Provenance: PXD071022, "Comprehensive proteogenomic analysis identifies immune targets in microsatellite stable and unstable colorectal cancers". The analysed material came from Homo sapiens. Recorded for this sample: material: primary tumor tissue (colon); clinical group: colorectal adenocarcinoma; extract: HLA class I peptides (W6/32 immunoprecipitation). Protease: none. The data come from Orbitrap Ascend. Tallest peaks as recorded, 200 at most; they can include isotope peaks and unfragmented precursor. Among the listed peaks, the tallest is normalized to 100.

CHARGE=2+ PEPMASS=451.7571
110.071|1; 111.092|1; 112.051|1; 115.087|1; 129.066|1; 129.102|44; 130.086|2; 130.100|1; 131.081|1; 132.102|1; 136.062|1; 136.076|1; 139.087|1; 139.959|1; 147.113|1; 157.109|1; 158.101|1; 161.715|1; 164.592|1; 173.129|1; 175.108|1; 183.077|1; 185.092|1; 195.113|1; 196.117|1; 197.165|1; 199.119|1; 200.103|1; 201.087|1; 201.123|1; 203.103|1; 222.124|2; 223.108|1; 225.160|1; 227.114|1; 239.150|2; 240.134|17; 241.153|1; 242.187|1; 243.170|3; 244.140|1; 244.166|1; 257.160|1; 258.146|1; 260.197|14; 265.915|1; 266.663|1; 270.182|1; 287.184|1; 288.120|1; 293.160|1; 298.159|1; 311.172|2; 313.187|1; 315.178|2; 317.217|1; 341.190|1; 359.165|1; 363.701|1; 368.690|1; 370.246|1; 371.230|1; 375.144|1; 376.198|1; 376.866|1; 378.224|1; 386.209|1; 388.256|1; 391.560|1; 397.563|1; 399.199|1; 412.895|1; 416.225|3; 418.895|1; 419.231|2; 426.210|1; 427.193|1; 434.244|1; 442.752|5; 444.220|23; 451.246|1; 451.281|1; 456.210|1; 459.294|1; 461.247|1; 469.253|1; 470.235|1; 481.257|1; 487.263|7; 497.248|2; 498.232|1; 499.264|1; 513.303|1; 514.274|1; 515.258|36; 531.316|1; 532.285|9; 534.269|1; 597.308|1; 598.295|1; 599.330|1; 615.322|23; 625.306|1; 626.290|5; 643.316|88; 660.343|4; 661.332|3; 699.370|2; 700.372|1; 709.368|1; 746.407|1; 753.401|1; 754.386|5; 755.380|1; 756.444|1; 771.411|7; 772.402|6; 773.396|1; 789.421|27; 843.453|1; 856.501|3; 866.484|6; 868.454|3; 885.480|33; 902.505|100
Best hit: RSAEAQKL
Est. probability: 98%
Also possible: none close
Modifications: none | Explained intensity: 62% | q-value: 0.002
What each peak is:
132.102: y1 +L
260.197: y2 +K
388.256: y3 +Q
459.294: y4 +A
746.407: y7 +SAE
244.140: b2 +RS
315.178: b3 +A
444.220: b4 +E
515.258: b5 +A
643.316: b6 +Q
771.411: b7 +K
386.209: b7^2+
242.187: y2-H2O
243.170: y2-NH3
370.246: y3-H2O
371.230: y3-NH3
227.114: b2-NH3
426.210: b4-H2O
427.193: b4-NH3
497.248: b5-H2O
498.232: b5-NH3
625.306: b6-H2O
626.290: b6-NH3
753.401: b7-H2O
754.386: b7-NH3
287.184: a3
416.225: a4
487.263: a5
615.322: a6
442.752: parent-H2O^2+
902.505: parent
288.120: internal SAE